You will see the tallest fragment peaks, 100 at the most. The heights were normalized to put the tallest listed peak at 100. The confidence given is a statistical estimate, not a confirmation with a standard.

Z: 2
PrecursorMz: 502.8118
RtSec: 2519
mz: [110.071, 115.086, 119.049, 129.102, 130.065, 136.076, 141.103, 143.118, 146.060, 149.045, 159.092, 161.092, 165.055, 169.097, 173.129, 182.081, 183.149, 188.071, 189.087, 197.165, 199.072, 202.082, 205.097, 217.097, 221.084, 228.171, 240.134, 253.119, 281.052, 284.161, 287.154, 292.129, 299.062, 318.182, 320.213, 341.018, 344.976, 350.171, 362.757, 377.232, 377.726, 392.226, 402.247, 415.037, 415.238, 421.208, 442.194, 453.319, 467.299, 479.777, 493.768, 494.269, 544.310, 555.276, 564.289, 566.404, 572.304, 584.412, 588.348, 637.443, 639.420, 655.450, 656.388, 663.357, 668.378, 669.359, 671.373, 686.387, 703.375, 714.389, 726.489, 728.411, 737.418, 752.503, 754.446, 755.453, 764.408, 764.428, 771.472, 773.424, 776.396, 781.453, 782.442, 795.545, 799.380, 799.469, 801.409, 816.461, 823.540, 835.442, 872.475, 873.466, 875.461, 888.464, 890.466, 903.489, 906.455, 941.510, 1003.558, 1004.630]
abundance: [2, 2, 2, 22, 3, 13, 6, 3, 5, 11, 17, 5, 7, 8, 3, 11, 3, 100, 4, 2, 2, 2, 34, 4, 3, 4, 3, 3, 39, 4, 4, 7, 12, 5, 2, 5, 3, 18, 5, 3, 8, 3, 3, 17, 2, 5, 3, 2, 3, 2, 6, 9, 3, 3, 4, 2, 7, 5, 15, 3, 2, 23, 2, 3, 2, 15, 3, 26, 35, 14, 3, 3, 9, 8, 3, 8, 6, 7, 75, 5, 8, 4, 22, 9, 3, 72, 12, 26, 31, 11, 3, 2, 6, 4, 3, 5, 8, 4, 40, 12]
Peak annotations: {"imm(Y)": 136.076, "y1": 182.081, "y2": 253.119, "y3": 350.171, "y4": 421.208, "b4-H2O": 453.319, "b5-H2O": 566.404, "b5": 584.412, "b6-H2O": 637.443, "b6": 655.450, "b7": 752.503, "a8": 795.545, "b8": 823.540}
Best hit: KTKILAPAY (confidence 90%)
Modified residues: none
Elemental formula: C48H81N11O12
Monoisotopic mass: 1003.6066 Da
Intensity explained: 13%
Bonds covered: 4 of 8
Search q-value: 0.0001
Protein: Acid ceramidase (ASAH1, Q13510)
Position in protein: 272-280
Protein's organism: Homo sapiens
Order taken from the database: K1-L5
Probable co-eluting peptide: VAATVQNRF, charge 2, m/z 503.28; its peaks: y4 564.289, y5 663.357, y6 764.408, y7 835.442

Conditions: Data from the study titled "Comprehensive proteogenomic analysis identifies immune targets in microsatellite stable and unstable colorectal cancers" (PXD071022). Sample species: Homo sapiens. Recorded for this sample: material: primary tumor tissue (colon); clinical group: colorectal adenocarcinoma; extract: HLA class I peptides (W6/32 immunoprecipitation). Proteolytic digestion was not part of the sample preparation. Instrument: Orbitrap Ascend.